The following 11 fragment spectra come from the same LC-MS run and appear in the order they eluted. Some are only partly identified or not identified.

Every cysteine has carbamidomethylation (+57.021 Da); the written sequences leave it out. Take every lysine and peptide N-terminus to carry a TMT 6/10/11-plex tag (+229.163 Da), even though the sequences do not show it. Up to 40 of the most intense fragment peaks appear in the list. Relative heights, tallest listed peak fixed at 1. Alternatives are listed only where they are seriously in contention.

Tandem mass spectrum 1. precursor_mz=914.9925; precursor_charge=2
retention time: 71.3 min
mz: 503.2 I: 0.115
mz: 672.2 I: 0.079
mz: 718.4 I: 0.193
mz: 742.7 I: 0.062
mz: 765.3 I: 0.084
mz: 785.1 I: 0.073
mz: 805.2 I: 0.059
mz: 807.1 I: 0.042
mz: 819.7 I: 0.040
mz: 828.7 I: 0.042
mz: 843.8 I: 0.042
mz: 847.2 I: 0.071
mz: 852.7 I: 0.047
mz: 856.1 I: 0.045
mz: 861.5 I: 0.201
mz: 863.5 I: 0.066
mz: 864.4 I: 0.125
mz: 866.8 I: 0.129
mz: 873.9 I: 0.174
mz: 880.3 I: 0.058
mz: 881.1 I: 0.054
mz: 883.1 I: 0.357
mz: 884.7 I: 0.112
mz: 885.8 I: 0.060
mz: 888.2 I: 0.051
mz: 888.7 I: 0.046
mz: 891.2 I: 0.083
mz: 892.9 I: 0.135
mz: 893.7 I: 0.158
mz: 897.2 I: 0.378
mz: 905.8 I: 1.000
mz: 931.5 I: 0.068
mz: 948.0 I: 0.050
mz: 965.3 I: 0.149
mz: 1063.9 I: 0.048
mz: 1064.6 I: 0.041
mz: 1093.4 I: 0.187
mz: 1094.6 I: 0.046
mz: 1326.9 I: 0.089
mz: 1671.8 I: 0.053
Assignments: 1064.6 = y(8)+, 1326.9 = y(10)+ +YV, 503.2 = b(3)+ +SAD, 765.3 = b(5)+ +YV, 1093.4 = b(9)+, 718.4 = y(4)-H2O+, 864.4 = y(6)+ or b(6)+, 965.3 = b(7)+ or y(7)+, 905.8 = parent-H2O++, 1094.6 = b(9)+ isotope
Proposed peptide: SADYVVTGAW[Oxidation]SAK
How sure: speculative, 35%
Close rivals: something else [fair, 65%]

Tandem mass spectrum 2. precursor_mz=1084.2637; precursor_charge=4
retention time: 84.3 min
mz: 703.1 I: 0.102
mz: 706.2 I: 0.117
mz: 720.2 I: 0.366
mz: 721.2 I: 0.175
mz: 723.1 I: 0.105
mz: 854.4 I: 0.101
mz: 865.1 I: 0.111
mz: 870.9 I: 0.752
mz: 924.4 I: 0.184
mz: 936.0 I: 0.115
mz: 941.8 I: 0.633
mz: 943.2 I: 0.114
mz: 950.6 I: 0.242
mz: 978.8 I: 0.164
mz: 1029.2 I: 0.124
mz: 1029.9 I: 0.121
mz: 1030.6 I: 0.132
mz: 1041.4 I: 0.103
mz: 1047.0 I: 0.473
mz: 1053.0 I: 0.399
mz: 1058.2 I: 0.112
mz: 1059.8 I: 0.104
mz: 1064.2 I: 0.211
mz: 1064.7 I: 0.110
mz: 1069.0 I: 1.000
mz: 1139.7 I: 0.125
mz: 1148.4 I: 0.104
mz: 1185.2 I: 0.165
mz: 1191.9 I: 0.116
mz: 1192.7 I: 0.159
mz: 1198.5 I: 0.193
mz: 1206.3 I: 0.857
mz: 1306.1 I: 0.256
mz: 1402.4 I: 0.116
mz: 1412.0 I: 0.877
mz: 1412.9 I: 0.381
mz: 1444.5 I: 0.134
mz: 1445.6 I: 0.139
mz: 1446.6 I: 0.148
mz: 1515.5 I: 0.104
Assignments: 720.2 = y(5)+, 1444.5 = y(12)+, 1148.4 = y(18)++, 1191.9 = y(19)++ +S, 706.2 = b(4)+, 924.4 = b(6)+ +FA, 1139.7 = b(20)++, 1445.6 = b(24)++, 703.1 = y(5)-NH3+, 1029.2 = y(16)++ or b(26)+++, 721.2 = y(5)+ isotope
Proposed peptide: M[Oxidation]SLEFATGDSTQPN[Deamidated]GGLSHTGTPKPPGVQMDQPCCR
How sure: speculative, 35%
Close rivals: M[Oxidation]SLEFATGDSTQPNGGLSHTGTPKPPGVQ[Deamidated]MDQPCCR [speculative, 5%]; M[Oxidation]SLEFATGDSTQPNGGLSHTGTPKPPGVQMDQ[Deamidated]PCCR [speculative, 5%]; something else [tentative, 55%]

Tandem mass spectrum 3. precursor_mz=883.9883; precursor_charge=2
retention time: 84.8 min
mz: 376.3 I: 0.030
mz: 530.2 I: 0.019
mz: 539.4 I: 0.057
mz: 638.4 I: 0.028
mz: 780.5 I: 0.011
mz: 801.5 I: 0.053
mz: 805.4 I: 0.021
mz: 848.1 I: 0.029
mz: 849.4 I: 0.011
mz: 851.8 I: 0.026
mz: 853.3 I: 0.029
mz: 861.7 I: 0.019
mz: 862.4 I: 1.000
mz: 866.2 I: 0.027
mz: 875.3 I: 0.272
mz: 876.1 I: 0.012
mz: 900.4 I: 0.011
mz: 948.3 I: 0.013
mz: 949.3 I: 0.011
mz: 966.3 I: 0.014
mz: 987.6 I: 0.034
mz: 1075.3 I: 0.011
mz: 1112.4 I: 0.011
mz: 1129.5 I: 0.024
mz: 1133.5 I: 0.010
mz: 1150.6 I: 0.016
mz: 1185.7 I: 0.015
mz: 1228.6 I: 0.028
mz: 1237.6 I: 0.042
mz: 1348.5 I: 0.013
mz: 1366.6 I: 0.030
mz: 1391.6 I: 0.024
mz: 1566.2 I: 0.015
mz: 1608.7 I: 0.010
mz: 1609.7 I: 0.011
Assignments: 376.3 = y(1)+ +K, 805.4 = y(5)+, 1391.6 = b(10)+, 1228.6 = y(9)-H2O+
Proposed peptide: W[Trp->Kynurenin]TLVNDETQAK
How sure: speculative, 25%
Close rivals: M[Oxidation]DAANGAPRVYK [speculative, 15%]; something else [tentative, 60%]

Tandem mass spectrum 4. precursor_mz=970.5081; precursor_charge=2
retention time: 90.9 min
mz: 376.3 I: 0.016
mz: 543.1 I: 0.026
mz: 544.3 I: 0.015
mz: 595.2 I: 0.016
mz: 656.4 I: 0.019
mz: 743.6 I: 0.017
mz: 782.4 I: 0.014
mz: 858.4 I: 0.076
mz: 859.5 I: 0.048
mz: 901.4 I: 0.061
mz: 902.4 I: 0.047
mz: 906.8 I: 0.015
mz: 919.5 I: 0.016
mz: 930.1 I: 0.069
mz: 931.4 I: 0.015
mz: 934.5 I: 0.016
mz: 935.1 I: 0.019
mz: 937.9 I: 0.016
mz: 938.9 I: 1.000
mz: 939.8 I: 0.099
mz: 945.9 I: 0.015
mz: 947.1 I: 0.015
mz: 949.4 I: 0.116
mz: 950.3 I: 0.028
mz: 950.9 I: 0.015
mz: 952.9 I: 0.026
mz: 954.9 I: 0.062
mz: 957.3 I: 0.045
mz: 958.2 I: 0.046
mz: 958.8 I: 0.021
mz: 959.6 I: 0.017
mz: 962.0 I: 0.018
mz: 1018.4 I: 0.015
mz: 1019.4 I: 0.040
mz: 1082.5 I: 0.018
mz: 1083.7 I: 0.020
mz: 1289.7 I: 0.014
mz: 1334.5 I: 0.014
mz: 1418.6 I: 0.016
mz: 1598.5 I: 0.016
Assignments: 376.3 = y(1)+ +K, 543.1 = b(3)+ +LAE, 858.4 = b(6)+ +ISD, 957.3 = b(7)+ +V, 859.5 = b(6)+ isotope
Proposed peptide: LAEISDVW[Oxidation]EEM[Oxidation]K
How sure: tentative, 40%
Close rivals: something else [tentative, 60%]

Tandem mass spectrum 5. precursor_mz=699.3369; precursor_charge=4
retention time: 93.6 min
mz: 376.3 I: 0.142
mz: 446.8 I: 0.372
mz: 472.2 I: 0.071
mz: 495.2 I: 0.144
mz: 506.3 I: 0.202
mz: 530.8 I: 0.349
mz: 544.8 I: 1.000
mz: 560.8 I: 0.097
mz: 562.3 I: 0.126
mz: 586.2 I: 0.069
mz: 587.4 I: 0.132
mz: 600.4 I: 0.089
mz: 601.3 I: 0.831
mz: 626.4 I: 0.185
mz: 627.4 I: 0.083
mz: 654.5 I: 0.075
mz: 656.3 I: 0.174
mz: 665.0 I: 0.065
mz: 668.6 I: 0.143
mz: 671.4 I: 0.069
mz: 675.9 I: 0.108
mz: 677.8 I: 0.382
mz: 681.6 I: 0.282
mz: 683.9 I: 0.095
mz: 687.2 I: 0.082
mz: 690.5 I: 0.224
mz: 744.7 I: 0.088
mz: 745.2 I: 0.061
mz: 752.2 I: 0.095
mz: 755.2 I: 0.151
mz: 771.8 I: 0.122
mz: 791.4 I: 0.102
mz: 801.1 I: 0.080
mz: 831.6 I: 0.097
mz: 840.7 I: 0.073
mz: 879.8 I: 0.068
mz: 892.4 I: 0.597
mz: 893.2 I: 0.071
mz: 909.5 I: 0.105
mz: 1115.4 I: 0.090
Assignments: no ion series assigned
Proposed peptide: unassigned

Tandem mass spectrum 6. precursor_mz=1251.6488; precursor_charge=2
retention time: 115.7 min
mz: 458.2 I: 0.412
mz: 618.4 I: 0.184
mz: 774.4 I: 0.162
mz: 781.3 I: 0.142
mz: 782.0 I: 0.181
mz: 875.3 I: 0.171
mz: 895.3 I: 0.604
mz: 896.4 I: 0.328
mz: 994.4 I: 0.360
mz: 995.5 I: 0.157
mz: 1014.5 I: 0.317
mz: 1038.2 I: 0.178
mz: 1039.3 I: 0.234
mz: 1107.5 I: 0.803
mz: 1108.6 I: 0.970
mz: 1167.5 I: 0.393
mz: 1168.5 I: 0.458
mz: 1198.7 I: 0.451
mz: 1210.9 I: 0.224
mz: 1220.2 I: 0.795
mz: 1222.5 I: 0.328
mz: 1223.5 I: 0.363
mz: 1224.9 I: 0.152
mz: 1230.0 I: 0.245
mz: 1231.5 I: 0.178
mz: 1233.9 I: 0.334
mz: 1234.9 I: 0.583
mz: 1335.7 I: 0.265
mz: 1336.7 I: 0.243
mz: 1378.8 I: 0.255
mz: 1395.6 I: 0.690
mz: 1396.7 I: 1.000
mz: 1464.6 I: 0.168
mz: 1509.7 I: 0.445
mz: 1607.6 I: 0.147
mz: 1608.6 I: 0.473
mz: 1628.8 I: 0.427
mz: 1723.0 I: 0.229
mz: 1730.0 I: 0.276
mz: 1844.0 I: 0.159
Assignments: 618.4 = y(3)+ +QNK, 781.3 = y(4)+ +Y, 895.3 = y(5)+ +N, 994.4 = y(6)+ +V, 1107.5 = y(7)+ +L, 1222.5 = y(8)+ +D, 1335.7 = y(9)+ +L, 1464.6 = y(10)+ +E, 458.2 = b(2)+ +EV, 774.4 = b(4)+ +W[Oxidation]N, 875.3 = b(5)+ +T, 1038.2 = b(6)+ +Y, 1167.5 = b(7)+ +E, 1395.6 = b(9)+ +LD, 1607.6 = b(11)+ +LV, 896.4 = y(5)+ isotope, 995.5 = y(6)+ isotope, 1336.7 = y(9)+ isotope
Proposed peptide: EVW[Oxidation]NTYELDLVNYQNK
How sure: fair, 70%
Close rivals: something else [speculative, 30%]

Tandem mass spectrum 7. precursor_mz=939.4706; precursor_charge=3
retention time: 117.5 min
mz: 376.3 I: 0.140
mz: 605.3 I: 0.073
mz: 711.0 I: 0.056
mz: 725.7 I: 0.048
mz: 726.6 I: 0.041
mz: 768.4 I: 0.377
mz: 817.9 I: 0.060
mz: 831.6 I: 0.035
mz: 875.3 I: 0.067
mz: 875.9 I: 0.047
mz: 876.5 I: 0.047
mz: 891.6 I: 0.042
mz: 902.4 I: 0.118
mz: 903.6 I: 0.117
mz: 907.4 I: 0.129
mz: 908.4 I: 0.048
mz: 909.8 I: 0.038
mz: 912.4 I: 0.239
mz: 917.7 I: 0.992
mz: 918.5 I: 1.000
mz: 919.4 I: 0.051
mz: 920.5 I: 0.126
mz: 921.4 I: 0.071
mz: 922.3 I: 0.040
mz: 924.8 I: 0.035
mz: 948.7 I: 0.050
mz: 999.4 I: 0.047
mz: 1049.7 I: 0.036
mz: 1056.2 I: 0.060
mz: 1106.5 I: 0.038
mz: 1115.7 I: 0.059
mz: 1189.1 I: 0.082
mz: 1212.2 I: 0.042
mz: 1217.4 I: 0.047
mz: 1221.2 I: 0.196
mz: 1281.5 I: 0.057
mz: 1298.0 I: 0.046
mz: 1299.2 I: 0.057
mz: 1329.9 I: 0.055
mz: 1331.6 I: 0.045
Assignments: 376.3 = y(1)+ +K, 605.3 = y(3)+ +ND, 920.5 = y(5)+ +W[Oxidation]I, 1281.5 = y(8)+ +VM[Oxidation]D, 711.0 = b(9)++, 768.4 = b(10)++ +D, 817.9 = b(11)++ +V, 891.6 = b(12)++ +M[Oxidation], 1106.5 = b(15)++ +DW[Oxidation]I, 1221.2 = b(17)++ +ND, 902.4 = y(5)-H2O+, 1212.2 = b(17)-H2O++, 921.4 = y(5)+ isotope
Proposed peptide: LVQYLRECEDVM[Oxidation]DW[Oxidation]INDK
How sure: tentative, 40%
Close rivals: something else [tentative, 60%]

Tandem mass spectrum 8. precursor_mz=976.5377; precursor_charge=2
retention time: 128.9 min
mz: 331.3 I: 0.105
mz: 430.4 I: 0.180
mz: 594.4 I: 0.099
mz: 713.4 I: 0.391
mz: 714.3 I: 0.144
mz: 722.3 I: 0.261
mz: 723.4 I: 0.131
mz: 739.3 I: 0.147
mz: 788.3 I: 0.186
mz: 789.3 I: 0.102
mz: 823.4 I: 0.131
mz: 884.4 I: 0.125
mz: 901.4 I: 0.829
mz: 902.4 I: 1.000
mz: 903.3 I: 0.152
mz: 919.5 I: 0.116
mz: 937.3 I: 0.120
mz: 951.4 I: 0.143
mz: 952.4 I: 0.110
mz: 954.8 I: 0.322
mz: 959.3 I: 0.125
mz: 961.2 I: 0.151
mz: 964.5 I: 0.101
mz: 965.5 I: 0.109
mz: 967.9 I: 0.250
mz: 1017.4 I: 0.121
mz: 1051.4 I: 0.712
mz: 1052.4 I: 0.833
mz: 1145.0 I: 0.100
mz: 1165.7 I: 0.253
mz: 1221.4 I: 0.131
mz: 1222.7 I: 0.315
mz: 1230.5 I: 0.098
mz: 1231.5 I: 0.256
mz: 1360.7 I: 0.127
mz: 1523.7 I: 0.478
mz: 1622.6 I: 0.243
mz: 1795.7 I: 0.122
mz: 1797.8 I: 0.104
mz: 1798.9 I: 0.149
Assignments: 788.3 = y(6)+, 901.4 = y(7)+ +I, 1230.5 = y(10)+ +TLD, 430.4 = b(2)+ +TV, 722.3 = b(4)+ +YE, 823.4 = b(5)+ +T, 1051.4 = b(7)+ +LD, 1221.4 = b(9)+ +IG, 713.4 = y(5)-H2O+, 884.4 = y(7)-NH3+, 1523.7 = a(11)+, 723.4 = b(4)+ isotope, 789.3 = y(6)+ isotope
Proposed peptide: TVYETLDIGW[Oxidation]QLLR
How sure: fair, 70%
Close rivals: something else [speculative, 30%]

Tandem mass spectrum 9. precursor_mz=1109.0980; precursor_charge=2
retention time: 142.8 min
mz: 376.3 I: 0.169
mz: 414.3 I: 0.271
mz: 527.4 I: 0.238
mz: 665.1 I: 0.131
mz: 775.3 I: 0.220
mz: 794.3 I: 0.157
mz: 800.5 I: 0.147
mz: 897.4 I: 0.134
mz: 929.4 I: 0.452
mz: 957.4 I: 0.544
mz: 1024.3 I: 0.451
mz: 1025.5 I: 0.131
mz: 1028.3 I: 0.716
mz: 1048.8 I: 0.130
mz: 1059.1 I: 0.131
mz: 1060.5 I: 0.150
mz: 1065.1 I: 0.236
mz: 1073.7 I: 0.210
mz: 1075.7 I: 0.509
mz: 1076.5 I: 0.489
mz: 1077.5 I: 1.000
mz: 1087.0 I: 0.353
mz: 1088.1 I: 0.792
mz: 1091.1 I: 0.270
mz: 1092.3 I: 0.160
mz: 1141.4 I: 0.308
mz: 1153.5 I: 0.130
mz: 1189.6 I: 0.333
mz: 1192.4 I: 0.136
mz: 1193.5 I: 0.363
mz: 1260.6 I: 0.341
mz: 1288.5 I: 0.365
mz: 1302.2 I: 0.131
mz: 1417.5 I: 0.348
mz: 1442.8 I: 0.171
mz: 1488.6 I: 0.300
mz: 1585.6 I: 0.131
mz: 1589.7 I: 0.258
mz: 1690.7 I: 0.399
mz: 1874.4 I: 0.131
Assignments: 376.3 = y(1)+ +K, 665.1 = y(3)+ +CE, 794.3 = y(4)+ +Q[Deamidated], 957.4 = y(5)+ +Y, 1028.3 = y(6)+ +A, 1141.4 = y(7)+ +L, 1288.5 = y(8)+ +F, 1417.5 = y(9)+ +E, 1488.6 = y(10)+ +A, 1589.7 = y(11)+ +T, 1690.7 = y(12)+ +T, 414.3 = b(2)+ +LA, 527.4 = b(3)+ +L, 800.5 = b(6)+ +TTA, 929.4 = b(7)+ +E, 1189.6 = b(9)+ +FL, 1260.6 = b(10)+ +A
Proposed peptide: LALTTAEFLAYQ[Deamidated]CEK
How sure: firm, 98%
Chemical formula: C95[13C]8H163N19[15N]2O30S; Calculated mass: 2216.1805 Da; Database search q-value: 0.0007; Residues the ladder does not order: L1-A2, C13-E14

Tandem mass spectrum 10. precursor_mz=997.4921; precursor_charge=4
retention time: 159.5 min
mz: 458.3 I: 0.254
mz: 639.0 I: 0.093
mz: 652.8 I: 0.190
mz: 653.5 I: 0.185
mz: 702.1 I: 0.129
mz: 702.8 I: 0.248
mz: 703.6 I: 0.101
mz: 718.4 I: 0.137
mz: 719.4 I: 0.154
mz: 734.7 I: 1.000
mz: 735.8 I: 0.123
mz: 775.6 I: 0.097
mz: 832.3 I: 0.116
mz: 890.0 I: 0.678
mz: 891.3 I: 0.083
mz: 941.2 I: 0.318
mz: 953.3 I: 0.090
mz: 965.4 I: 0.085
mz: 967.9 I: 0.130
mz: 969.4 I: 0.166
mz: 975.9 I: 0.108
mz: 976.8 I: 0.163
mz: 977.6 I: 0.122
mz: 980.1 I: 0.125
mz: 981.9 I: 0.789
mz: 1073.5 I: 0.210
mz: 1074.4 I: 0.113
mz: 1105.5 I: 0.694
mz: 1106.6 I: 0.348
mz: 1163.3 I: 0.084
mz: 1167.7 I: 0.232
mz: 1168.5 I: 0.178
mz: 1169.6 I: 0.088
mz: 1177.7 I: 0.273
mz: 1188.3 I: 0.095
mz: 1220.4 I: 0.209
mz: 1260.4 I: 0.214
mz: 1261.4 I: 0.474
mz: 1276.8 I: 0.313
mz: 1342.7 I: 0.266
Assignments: 734.7 = y(12)++, 1105.5 = y(19)++, 1220.4 = y(21)++ +N[Deamidated]D, 1276.8 = y(22)++ +L, 941.2 = y(24)+++ +HM, 458.3 = b(2)+ +ID, 652.8 = b(10)++, 718.4 = b(11)++ +M, 890.0 = b(14)++ +LN[Deamidated]D, 1167.7 = b(9)+ or b(19)++
Proposed peptide: IDPLTLDGLHMLN[Deamidated]DPDMVLADPATEDTFRM[Oxidation]DRL
How sure: speculative, 35%
Close rivals: IDPLTLDGLHMLNDPDMVLADPATEDTFRM[Oxidation]DRL at M+1 [speculative, 25%]; something else [tentative, 40%]

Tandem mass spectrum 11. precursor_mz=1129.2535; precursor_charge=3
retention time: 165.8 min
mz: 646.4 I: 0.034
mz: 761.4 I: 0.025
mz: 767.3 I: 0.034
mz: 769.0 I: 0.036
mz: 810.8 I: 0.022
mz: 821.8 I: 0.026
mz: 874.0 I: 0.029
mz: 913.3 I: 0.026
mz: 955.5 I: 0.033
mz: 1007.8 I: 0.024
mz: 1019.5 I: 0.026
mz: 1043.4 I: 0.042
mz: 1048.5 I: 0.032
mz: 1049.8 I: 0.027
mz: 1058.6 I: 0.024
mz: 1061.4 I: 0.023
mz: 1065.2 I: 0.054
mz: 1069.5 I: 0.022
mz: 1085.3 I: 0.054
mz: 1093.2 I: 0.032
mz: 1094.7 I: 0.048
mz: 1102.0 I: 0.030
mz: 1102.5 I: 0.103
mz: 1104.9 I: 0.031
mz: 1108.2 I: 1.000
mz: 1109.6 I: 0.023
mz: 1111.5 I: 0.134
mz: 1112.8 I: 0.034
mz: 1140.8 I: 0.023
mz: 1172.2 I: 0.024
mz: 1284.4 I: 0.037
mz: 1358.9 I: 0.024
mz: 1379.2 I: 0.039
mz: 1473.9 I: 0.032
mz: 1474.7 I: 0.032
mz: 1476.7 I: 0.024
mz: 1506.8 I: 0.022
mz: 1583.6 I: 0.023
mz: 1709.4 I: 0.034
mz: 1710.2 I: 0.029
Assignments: 955.5 = y(15)++, 1048.5 = y(17)++ +AD, 1140.8 = y(19)++ +AL, 1476.7 = b(11)+, 1069.5 = b(18)++, 1102.5 = y(7)-NH3+
Proposed peptide: LEQM[Oxidation]FLVALADTVATTSTELDEN[Deamidated]RDK
How sure: tentative, 40%
Close rivals: something else [tentative, 60%]

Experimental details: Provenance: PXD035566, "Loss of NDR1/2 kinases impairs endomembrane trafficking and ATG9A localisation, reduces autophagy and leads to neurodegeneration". Organism of origin: Mus musculus. Hippocampus lysis, trypsin digestion, TMT 10-plex labelling, pooling, C18 cleanup, sequential TiO2/Fe-NTA phosphoenrichment (flow-through for total proteome), high-pH reversed-phase fractionation; DDA on Orbitrap Eclipse with HCD MS2 or SPS MS3. Conditions of this sample: strain: C57BL/6J background; material: hippocampus; time: postnatal day 20; extract: total proteome (phospho-enrichment flow-through), high-pH reversed-phase fraction; tmt mix: 5 control and 5 Ndr1/2 double knockout hippocampi; fraction: high-pH fraction 4. Proteins were subjected to digestion with trypsin. Setup: Orbitrap Eclipse, CID. The fragment scans are low resolution (about ±0.5 m/z).